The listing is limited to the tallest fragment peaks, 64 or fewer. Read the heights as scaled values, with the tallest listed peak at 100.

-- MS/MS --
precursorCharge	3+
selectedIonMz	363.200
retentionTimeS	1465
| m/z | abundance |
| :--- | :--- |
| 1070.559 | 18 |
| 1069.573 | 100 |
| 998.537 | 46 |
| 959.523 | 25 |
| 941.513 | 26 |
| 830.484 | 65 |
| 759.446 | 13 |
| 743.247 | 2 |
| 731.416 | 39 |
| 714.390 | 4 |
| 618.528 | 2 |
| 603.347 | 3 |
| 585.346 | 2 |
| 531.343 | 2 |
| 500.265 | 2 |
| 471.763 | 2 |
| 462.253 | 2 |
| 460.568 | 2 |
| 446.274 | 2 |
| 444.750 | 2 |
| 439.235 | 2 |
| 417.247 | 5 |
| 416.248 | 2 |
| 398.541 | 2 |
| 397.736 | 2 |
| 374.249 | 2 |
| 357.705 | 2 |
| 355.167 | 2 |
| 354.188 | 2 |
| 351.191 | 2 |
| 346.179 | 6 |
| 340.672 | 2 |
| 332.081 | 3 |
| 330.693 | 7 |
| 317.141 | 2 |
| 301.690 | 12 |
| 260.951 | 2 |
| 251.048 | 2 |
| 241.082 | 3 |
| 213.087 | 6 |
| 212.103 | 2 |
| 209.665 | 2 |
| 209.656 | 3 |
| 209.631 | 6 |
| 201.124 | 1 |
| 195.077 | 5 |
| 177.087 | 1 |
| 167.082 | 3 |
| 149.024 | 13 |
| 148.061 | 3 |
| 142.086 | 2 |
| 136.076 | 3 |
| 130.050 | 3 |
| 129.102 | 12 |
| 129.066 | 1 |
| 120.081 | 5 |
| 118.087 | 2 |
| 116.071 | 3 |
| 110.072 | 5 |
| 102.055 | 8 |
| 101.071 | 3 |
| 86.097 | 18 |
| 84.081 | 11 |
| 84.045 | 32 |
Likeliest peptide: QEVERLRSA
Est. probability: 99%
Mods: none | Theoretical neutral mass: 1086.5782 Da | Matched intensity: 50% | Backbone bonds with an ion: 7 of 8 | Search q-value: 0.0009 | Protein: Rootletin (CROCC, Q5TZA2) | Protein positions: 1956-1964 | Residues the ladder does not order: L6-R7
Marked peaks: 84.045 imm. E-H2O, 86.097 imm. L/I, 101.071 a(1)+, 102.055 imm. E, 177.087 y(2)+, 241.082 b(2)-NH3+, 301.690 y(5)++, 446.274 y(4)+, 585.346 y(5)-NH3+, 714.390 y(6)-NH3+, 731.416 y(6)+, 830.484 y(7)+, 941.513 y(8)-H2O+, 959.523 y(8)+, 998.537 b(8)+

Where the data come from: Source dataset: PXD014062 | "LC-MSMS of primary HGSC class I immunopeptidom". Taxonomy: Homo sapiens. Sample conditions: material: ovarian tumor tissue; clinical group: high-grade serous ovarian carcinoma; extract: MHC class I immunoprecipitated peptides (W6/32). The analysis was done without digesting the sample with a protease. Run on Q Exactive HF.